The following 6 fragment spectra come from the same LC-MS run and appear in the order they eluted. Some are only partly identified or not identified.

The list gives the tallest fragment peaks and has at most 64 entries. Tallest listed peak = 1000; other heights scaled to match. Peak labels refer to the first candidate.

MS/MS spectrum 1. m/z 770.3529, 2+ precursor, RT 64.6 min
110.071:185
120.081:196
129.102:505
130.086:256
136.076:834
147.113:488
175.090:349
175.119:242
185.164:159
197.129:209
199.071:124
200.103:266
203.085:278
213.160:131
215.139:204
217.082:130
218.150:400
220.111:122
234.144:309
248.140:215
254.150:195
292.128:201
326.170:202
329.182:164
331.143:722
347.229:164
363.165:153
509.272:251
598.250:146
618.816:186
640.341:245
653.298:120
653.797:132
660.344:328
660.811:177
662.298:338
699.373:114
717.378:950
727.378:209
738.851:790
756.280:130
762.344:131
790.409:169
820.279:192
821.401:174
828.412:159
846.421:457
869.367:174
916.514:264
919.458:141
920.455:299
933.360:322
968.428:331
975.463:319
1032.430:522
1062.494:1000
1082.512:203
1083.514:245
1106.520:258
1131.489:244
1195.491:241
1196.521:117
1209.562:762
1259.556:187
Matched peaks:
- 1062.494: y10
- 717.378: y7
- 1209.562: y11
- 331.143: b3
- 129.102: y1-H2O
- 147.113: y1
- 846.421: y8
- 175.090: a2
- 975.463: y9
- 234.144: y2
- 203.085: b2
- 130.086: y1-NH3
- 120.081: Imm-F
- 347.229: y3
- 828.412: y8-H2O
- 363.165: QFS internal
- 699.373: y7-H2O
Candidate: MAQFSEEGPSELSK
Chance of being right: 99%
Elemental formula: C65H102N16O25S; Precursor mass error: -0.7 ppm; Bonds covered: 9 of 13

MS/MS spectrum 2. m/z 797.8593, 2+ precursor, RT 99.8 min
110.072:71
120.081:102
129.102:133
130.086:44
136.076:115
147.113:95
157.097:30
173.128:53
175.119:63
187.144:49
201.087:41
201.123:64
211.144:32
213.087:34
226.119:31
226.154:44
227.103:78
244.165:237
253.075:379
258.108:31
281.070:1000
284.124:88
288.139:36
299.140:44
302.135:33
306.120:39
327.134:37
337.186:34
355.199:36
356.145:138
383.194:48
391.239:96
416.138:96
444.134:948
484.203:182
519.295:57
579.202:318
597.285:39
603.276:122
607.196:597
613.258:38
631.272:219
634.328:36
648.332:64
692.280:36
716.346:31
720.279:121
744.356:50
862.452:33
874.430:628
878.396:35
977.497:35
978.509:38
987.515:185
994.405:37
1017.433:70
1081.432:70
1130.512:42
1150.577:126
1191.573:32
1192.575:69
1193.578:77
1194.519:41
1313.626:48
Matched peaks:
- 129.102: y1-H2O
- 136.076: Imm-Y
- 147.113: y1
- 284.124: b3-H2O
- 1081.432: y9
- 383.194: b4-H2O
- 130.086: y1-NH3
- 1194.519: y10
- 201.087: b2
- 994.405: y8
- 302.135: b3
Candidate: EATVLSYDGSMYMK
Chance of being right: 35%
Other contenders: EATVLSYDGSM[Oxidation]FMK, probability 30%; EATVLSYDGSMFM[Oxidation]K, probability 15%; anything else, probability 20%

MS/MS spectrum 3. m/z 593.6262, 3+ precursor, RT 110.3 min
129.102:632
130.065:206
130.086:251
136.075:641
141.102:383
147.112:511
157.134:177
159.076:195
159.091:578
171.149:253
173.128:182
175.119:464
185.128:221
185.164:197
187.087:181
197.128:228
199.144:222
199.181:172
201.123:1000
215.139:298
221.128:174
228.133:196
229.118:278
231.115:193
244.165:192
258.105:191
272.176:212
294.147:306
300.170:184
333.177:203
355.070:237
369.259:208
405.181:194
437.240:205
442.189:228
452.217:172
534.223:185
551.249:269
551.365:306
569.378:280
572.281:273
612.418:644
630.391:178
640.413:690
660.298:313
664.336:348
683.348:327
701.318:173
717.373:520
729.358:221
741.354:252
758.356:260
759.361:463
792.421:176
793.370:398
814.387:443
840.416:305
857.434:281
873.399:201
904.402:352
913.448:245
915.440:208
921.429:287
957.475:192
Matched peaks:
- 129.102: y1-H2O
- 159.091: Imm-W
- 147.112: y1
- 759.361: b7
- 793.370: y6
- 904.402: y7-NH3
- 664.336: y5
- 660.298: b6
- 294.147: y2
- 840.416: b8-H2O
- 921.429: y7
- 857.434: y7-CH4SO
- 551.249: y4
- 741.354: b7-H2O
- 130.086: y1-NH3
- 272.176: a2
- 405.181: y3-H2O
- 534.223: y4-NH3
- 300.170: b2
- 452.217: y7-H2O(2+)
Candidate: LWGTSDVVQEIQEM[Oxidation]K
Chance of being right: 99%
Elemental formula: C77H123N19O27S; Precursor mass error: +0.6 ppm; Bonds covered: 9 of 14

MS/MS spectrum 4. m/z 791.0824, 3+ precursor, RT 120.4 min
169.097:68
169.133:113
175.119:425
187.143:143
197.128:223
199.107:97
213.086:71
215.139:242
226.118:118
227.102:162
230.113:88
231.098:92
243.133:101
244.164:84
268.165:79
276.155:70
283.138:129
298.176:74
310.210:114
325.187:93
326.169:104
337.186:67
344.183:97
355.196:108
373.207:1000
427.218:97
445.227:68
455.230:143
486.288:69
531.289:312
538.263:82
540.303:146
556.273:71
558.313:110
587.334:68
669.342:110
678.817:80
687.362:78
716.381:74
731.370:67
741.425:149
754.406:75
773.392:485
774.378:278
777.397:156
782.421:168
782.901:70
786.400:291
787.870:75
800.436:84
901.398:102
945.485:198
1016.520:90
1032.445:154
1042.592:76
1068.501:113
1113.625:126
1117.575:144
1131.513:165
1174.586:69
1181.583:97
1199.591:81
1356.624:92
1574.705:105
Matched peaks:
- 373.207: y3
- 786.400: y14(2+)
- 215.139: b2
- 197.128: b2-H2O
- 945.485: y8
- 782.421: b7-H2O
- 777.397: y14-H2O(2+)
- 540.303: b5-H2O
- 1117.575: y10
- 187.143: a2
- 455.230: PPLM[Oxidation] internal
- 310.210: b3-H2O
- 558.313: b5
- 355.196: y3-H2O
- 326.169: LTE-H2O internal
- 344.183: LTE internal
- 1016.520: y9
- 800.436: b7
- 754.406: y14-CH4SO(2+)
- 716.381: y6
- 276.155: y2
- 486.288: y4
- 445.227: TLTE internal
- 587.334: y5
Candidate: ITLTEIEPPLM[Oxidation]TATQETIPEK
Chance of being right: 98%
Elemental formula: C104H175N23O37S; Precursor mass error: +0.6 ppm; Bonds covered: 11 of 20
Probable co-eluting peptide: LLPQVMYLDGYDR, charge 2, m/z 791.90; its peaks: y1 175.119, y7 901.398, y8 1032.445, y9 1131.513, y11 1356.624

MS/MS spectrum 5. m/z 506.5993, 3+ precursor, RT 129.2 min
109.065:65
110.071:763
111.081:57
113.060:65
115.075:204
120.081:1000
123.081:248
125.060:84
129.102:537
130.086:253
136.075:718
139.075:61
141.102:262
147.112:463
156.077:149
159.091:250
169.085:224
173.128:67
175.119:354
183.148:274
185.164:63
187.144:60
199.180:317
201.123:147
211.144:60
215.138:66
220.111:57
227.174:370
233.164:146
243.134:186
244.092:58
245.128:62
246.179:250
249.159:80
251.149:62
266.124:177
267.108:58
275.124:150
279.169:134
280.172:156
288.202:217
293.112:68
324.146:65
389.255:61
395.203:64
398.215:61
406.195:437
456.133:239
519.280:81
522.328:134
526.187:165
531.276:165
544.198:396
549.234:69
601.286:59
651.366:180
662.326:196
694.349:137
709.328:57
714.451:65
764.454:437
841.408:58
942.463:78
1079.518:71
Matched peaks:
- 136.075: Imm-Y
- 129.102: y1-H2O
- 147.112: y1
- 764.454: y6
- 406.195: LEY internal
- 544.198: b6
- 130.086: y1-NH3
- 246.179: y2
- 456.133: b5-NH3
- 651.366: y5
- 526.187: b6-H2O
- 522.328: y4
- 519.280: ILEY internal
- 244.092: b2
Candidate: QDDGGAPILEYIVK
Chance of being right: 99%
Elemental formula: C68H108N16O23; Precursor mass error: -0.8 ppm; Bonds covered: 7 of 13

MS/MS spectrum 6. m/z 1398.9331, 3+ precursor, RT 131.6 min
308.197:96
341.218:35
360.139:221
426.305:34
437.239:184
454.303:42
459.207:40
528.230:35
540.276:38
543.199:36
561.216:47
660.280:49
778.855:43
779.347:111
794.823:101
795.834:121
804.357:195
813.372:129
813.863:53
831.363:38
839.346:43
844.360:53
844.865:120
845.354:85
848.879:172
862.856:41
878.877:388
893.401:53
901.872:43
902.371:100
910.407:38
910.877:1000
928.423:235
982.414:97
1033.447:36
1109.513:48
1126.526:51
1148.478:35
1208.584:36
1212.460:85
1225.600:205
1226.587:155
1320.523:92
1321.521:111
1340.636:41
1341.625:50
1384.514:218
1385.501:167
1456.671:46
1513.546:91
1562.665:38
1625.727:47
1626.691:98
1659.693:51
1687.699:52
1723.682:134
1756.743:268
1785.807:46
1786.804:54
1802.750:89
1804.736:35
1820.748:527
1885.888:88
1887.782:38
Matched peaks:
- 910.877: y16(2+)
- 1820.748: y16
- 878.877: y16-CH4SO(2+)
- 1756.743: y16-CH4SO
- 928.423: b9
- 360.139: TEE internal
- 1384.514: y12
- 1225.600: b12
- 437.239: PPLE internal
- 1723.682: y15
- 1321.521: y12-CH4SO+i
- 902.371: y16-NH3(2+)
- 982.414: y8
- 308.197: PPL internal
- 1320.523: y12-CH4SO
- 1513.546: y13
- 1802.750: y16-H2O
- 1212.460: y10
- 1786.804: b18+i
- 1126.526: b11
- 1659.693: y15-CH4SO
- 1625.727: b16-H2O
- 1785.807: b18
- 901.872: y16-H2O(2+)
- 454.303: b5
- 1340.636: b13
- 459.207: VTEE internal
- 910.407: b9-H2O
- 1887.782: y17-CH4SO
- 1033.447: y9-CH4SO
- 341.218: b4
- 528.230: PTVDD internal
- 1804.736: y33-H2O(2+)
- 426.305: a5
Candidate: LGLGIDEDDPTVDDTSAAVTEEMPPLEGDDDTSRM[Oxidation]EEVD
Chance of being right: 90%
Elemental formula: C170H268N42O77S2; Precursor mass error: -0.3 ppm; Bonds covered: 13 of 38

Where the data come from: The sample comes from Mus musculus. The sample: material: whole brain; genotype: wild type (Grb2 fl/fl control). Proteins were proteolysed with trypsin. Instrument used: Q Exactive Plus. Fragmentation used: HCD.